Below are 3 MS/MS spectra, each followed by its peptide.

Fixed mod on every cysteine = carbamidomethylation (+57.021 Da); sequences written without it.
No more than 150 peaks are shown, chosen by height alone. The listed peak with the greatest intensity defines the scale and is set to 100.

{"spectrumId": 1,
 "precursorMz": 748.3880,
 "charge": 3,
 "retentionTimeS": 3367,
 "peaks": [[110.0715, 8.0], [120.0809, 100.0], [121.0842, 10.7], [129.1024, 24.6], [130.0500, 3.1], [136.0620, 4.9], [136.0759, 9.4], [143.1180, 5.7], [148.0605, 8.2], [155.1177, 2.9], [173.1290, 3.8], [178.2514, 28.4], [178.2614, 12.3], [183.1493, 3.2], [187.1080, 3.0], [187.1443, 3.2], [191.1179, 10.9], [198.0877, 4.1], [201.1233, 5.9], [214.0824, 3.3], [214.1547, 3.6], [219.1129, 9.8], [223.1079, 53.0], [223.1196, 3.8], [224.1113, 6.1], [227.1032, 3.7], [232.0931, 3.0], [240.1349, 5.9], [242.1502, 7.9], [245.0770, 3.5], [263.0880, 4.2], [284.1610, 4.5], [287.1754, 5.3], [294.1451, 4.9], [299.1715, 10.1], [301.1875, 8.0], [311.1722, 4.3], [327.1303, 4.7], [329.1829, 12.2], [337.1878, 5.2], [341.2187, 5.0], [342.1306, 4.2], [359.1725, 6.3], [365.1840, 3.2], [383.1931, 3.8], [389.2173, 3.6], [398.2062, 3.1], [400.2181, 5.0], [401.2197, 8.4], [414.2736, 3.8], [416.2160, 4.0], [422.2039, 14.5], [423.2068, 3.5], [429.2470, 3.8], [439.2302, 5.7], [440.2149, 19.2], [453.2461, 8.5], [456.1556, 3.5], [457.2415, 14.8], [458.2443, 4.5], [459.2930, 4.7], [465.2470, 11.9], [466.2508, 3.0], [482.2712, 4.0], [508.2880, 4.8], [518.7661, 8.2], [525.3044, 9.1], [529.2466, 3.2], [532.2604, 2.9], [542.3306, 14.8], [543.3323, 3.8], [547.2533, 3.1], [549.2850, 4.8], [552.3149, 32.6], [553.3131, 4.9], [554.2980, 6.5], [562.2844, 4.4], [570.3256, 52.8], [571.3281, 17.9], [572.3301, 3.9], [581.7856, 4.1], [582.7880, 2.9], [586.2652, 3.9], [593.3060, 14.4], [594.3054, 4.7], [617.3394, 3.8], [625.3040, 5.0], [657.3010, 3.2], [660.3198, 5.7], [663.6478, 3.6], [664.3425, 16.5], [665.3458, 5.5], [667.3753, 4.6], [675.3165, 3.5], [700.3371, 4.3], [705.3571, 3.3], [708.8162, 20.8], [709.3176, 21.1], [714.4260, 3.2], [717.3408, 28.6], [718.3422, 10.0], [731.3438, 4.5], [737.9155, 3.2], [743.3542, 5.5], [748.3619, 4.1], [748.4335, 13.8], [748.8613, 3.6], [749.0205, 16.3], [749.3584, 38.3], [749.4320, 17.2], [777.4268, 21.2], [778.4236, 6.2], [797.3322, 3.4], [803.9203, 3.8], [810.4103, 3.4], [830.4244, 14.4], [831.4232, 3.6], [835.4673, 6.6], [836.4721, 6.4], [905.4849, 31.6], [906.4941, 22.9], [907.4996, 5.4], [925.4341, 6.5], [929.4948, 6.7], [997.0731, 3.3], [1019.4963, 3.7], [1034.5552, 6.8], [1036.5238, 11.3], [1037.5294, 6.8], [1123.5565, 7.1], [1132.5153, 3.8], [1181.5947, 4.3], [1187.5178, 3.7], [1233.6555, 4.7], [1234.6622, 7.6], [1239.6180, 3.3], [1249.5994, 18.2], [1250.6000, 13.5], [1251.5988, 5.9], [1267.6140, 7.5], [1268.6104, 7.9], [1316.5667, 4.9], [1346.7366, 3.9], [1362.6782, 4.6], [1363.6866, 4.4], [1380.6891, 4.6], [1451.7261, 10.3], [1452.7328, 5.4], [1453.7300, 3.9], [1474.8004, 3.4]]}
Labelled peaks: 223.1079 = y2 +FG; 294.1451 = y3 +A; 329.1829 = b4; 457.2415 = b5 +Q; 570.3256 = b6 +I; 667.3753 = b7 +P; 835.4673 = b9 +PA; 1034.5552 = b11 +AQ; 1233.6555 = b13 +QA; 1346.7366 = b14 +L; 1474.8004 = b15 +Q; 389.2173 = y4-H2O; 198.0877 = b3-H2O; 311.1722 = b4-H2O; 439.2302 = b5-H2O; 440.2149 = b5-NH3; 552.3149 = b6-H2O; 301.1875 = a4; 429.2470 = a5; 542.3306 = a6; 214.0824 = internal SGS-H2O; 232.0931 = internal SGS; 240.1349 = internal PAA; 299.1715 = internal GLQ; 337.1878 = internal PPAA; 400.2181 = internal TGLQ; 465.2470 = internal PPAAQ; 593.3060 = internal PPAAQQ; 120.0809 = imm(F); 121.0842 = imm(F) M+1; 224.1113 = y2 M+1; 458.2443 = b5 M+1; 466.2508 = internal PPAAQ M+1; 543.3323 = a6 M+1; 553.3131 = b6-H2O M+1; 571.3281 = b6 M+1; 572.3301 = b6 M+2; 594.3054 = internal PPAAQQ M+1; 836.4721 = b9 M+1
Rank 1: GTGLQIPPAAQQALQMSGSLAFG, 90%
Mods: none
Monoisotopic mass: 2242.1416 Da
Backbone bonds with an ion: 11 of 22
Protein match: RNA-binding protein 39 (RBM39, Q14498)
Organism: Homo sapiens
Neutral mass: 2242.142 Da
Specificity: one end was not made by the enzyme

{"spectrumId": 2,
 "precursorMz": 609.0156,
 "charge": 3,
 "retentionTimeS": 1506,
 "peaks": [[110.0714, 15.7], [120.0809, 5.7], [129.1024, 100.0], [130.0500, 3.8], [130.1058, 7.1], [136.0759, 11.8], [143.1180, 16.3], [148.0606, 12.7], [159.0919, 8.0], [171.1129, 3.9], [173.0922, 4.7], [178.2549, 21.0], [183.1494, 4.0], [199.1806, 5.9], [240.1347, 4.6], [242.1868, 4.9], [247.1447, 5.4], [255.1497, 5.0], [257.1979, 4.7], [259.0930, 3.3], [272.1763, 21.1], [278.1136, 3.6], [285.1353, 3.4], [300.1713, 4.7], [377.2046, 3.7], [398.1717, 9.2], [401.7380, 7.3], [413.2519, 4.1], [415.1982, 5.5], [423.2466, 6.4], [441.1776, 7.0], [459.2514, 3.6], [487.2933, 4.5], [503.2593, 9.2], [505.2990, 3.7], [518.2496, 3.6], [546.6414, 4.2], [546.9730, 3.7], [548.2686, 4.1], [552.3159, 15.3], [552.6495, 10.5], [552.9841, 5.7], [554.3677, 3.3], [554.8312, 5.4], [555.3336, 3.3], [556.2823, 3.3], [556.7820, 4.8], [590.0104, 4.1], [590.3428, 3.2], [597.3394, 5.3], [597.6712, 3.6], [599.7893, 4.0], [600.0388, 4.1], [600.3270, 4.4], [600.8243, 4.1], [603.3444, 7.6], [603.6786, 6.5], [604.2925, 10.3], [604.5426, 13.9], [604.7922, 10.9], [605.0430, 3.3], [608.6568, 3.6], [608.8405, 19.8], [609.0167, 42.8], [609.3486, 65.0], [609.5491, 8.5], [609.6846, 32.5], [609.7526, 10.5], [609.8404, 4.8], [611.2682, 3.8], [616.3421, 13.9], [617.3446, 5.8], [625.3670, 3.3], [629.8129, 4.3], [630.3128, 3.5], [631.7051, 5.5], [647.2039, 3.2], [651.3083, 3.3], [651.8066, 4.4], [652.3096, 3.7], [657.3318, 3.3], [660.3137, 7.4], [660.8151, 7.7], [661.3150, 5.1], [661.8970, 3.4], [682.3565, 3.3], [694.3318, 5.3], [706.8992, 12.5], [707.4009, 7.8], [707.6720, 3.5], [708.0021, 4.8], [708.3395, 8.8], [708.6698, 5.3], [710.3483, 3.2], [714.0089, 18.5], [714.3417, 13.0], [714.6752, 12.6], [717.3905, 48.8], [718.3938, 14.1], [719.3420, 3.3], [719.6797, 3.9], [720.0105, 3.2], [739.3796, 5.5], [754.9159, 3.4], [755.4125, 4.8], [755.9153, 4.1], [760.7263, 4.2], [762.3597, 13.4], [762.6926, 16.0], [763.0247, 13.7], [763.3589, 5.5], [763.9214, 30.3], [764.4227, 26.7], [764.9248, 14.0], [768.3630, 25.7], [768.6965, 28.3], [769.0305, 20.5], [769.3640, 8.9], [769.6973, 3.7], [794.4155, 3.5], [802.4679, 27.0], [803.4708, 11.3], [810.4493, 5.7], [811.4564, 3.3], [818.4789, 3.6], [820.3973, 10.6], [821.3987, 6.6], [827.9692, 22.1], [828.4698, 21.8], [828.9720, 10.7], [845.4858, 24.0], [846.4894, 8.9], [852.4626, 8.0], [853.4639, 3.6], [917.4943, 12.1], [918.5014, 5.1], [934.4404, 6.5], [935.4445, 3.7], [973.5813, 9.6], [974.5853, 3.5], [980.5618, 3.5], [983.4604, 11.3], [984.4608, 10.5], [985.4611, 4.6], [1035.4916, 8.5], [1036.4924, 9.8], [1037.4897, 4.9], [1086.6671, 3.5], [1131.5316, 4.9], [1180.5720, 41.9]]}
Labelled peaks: 173.0922 = y2 +PG; 503.2593 = y5 +SRS; 616.3421 = y6 +I; 717.3905 = y7 +T; 845.4858 = y8 +K; 423.2466 = y8++; 973.5813 = y9 +K; 487.2933 = y9++; 1086.6671 = y10 +L; 625.3670 = y11++ +Y; 706.8992 = y12++ +Y; 763.9214 = y13++ +N; 827.9692 = y14++ +K; 552.3159 = y14+++; 590.0104 = y15+++ +L; 171.1129 = b2 +GL; 413.2519 = b4 +KN; 739.3796 = b6 +YY; 852.4626 = b7 +L; 980.5618 = b8 +K; 554.8312 = b9++ +K; 661.8970 = b11++ +TI; 754.9159 = y13-H2O++; 755.4125 = y13-NH3++; 143.1180 = a2; 603.3444 = precursor-NH3+++; 609.0167 = precursor+++; 441.1776 = internal NYY; 136.0759 = imm(Y); 552.6495 = y14+++ M+1; 552.9841 = y14+++ M+2; 555.3336 = b9++ M+1; 590.3428 = y15+++ M+1; 603.6786 = precursor-NH3+++ M+1; 609.3486 = precursor+++ M+1; 609.6846 = precursor+++ M+2; 617.3446 = y6 M+1; 707.4009 = y12++ M+1; 718.3938 = y7 M+1; 755.9153 = y13-NH3++ M+1; 764.4227 = y13++ M+1; 764.9248 = y13++ M+2; 828.4698 = y14++ M+1; 828.9720 = y14++ M+2; 846.4894 = y8 M+1; 853.4639 = b7 M+1; 974.5853 = y9 M+1
Rank 1: GLKNYYLKKTISRSPG, 99%
Mods: none
Monoisotopic mass: 1824.0258 Da
Backbone bonds with an ion: 12 of 15
Neutral mass: 1824.025 Da
Specificity: one end was not made by the enzyme

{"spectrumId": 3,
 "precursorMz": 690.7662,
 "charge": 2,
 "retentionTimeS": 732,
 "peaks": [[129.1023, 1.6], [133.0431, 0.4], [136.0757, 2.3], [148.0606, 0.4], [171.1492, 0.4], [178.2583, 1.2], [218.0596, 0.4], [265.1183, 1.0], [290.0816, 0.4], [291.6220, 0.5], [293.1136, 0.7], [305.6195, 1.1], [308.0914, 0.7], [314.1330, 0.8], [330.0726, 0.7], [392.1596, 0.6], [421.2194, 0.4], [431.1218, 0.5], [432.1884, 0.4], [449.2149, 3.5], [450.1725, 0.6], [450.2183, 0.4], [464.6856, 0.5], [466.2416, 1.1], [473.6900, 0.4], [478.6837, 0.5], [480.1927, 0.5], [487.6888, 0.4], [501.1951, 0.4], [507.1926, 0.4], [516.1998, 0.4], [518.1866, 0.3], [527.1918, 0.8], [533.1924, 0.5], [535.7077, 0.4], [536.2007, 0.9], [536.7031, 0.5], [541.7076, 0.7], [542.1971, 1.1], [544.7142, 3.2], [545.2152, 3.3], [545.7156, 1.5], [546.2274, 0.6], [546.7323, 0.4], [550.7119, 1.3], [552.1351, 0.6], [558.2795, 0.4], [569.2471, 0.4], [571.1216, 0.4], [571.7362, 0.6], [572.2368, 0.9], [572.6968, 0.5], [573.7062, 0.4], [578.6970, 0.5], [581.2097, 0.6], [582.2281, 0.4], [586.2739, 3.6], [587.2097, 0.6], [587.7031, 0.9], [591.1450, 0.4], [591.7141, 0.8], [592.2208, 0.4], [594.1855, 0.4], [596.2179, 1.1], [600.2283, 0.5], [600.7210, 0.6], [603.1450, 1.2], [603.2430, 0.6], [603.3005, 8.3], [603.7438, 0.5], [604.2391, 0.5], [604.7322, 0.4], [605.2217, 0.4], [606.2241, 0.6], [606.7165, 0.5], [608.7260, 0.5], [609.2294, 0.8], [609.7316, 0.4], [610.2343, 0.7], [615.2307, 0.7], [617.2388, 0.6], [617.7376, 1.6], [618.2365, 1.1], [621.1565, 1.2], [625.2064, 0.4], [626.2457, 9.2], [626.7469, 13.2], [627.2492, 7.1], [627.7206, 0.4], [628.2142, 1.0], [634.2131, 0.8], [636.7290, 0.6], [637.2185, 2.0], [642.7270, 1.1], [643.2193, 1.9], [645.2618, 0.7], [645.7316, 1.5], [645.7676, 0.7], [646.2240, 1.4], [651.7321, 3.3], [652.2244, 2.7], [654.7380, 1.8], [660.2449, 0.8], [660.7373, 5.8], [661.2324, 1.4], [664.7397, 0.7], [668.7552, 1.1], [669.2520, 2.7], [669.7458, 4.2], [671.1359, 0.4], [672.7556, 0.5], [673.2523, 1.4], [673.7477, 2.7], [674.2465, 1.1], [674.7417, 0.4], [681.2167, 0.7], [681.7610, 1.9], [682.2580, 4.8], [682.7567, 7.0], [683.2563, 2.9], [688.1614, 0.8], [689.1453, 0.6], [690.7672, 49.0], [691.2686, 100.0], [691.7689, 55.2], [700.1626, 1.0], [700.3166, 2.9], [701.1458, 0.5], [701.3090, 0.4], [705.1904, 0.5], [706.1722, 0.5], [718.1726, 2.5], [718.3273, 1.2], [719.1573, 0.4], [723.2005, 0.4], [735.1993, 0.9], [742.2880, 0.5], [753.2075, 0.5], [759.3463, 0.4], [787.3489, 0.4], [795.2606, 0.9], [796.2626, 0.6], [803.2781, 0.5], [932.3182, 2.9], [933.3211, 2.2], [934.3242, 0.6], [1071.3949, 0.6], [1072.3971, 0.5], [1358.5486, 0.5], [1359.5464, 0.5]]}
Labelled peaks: 330.0726 = y2 +CE[Cation:Na]; 431.1218 = y3 +T; 594.1855 = y4 +Y; 681.2167 = y5 +S; 795.2606 = y6 +N; 932.3182 = y7 +H; 544.7142 = y8++ +R; 609.2294 = y9++ +E; 293.1136 = b2 +YE; 449.2149 = b3 +R; 586.2739 = b4 +H; 700.3166 = b5 +N; 787.3489 = b6 +S; 1071.3949 = y8-NH3; 535.7077 = y8-H2O++; 536.2007 = y8-NH3++; 600.2283 = y9-H2O++; 600.7210 = y9-NH3++; 432.1884 = b3-NH3; 569.2471 = b4-NH3; 265.1183 = a2; 421.2194 = a3; 558.2795 = a4; 681.7610 = precursor-H2O++; 682.2580 = precursor-NH3++; 690.7672 = precursor++; 133.0431 = imm(C(cam)); 136.0757 = imm(Y); 450.2183 = b3 M+1; 536.7031 = y8-NH3++ M+1; 545.2152 = y8++ M+1; 545.7156 = y8++ M+2; 609.7316 = y9++ M+1; 682.7567 = precursor-NH3++ M+1; 683.2563 = precursor-NH3++ M+2; 796.2626 = y6 M+1; 933.3211 = y7 M+1; 934.3242 = y7 M+2; 1072.3971 = y8-NH3 M+1
Rank 1: YERHNSYTCE with a sodium ion in place of a proton (+21.982 Da) (unlocalised), 90%
Neutral mass: 1379.518 Da

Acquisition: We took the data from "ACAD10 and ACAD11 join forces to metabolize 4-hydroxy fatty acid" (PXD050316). The biological material was derived from Homo sapiens. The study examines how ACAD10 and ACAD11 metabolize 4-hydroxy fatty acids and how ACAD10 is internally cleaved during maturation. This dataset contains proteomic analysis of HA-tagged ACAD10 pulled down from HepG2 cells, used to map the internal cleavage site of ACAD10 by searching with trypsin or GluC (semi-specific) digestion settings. HA/SBP-tagged ACAD10 affinity-purified from HepG2 lysate with anti-HA or streptavidin beads; S-Trap digestion with trypsin/LysC; nano-LC reversed-phase C18 gradient; Orbitrap Fusion Lumos DDA with HCD, Orbitrap MS1/MS2; Proteome Discoverer Sequest search. Experimental condition: material: cell lysate affinity pull-down; extract: anti-HA pull-down. Digested with Glu-C. Setup: Orbitrap Fusion Lumos, HCD.